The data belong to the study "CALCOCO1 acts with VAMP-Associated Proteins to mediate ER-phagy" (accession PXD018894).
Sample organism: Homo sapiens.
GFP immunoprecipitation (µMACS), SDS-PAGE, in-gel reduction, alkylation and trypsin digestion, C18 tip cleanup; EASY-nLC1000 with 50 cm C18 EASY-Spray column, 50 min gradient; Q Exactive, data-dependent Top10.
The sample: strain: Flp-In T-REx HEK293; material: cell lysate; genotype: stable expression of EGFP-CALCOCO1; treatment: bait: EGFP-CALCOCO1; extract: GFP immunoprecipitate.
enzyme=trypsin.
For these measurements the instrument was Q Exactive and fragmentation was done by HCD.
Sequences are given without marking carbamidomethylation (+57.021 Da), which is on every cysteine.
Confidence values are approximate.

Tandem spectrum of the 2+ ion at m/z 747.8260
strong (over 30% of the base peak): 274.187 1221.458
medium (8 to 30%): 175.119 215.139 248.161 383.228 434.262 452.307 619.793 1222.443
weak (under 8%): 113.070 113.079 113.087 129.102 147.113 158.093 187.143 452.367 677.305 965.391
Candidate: MASPPESDGFSDVR
Confidence: 0.60
Next best: none of these - 0.40
Precursor neutral mass: 1493.637 Da
Assignments: y2 = 274.187 | b12 = 1221.458 | y1 = 175.119 | y1-NH3 = 158.093